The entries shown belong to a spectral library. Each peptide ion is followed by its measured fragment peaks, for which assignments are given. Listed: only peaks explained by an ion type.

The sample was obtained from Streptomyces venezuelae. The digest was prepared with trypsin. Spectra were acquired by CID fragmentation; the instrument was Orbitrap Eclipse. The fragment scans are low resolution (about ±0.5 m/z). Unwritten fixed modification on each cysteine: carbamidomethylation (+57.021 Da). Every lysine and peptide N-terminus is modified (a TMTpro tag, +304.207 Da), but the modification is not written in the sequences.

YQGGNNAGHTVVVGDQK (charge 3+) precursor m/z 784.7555
(451.34,7) "y1"
(579.39,14) "y2"
(602.31,11) "b9++"
(643.97,11) "y9++ or b10-H2O++"
(652.91,33) "b10++"
(693.34,28) "b4-NH3 or b11-H2O++"
(702.39,23) "b11++"
(742.81,9) "b12-H2O++"
(751.77,100) "b12++"
(801.54,27) "b13++"
(830.03,12) "b14++"
(850.53,23) "y5"
(851.51,3) "y5 isotope"
(878.70,8) "b15-H2O++ or y15++"
(887.46,25) "b15++"
(949.60,21) "y6"
(951.61,12) "b16++"
(1009.51,3) "b7"
(1048.64,12) "y7"
(1066.61,4) "b8"
(1149.76,5) "y8"
Probability: 99%

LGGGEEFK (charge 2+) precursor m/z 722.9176
(390.34,17) "a1"
(418.36,49) "b1"
(451.36,30) "y1"
(475.38,16) "b2"
(589.41,11) "b4"
(598.46,38) "y2"
(709.43,6) "y3-H2O"
(714.03,44) "parent-H2O++"
(718.51,3) "b5"
(727.54,10) "y3"
(847.54,36) "b6"
(848.45,3) "b6 isotope"
(856.47,5) "y4"
(913.57,11) "y5"
(970.64,23) "y6"
(994.62,36) "b7"
(1027.64,100) "y7"
(1028.65,9) "y7 isotope"
Probability: 99%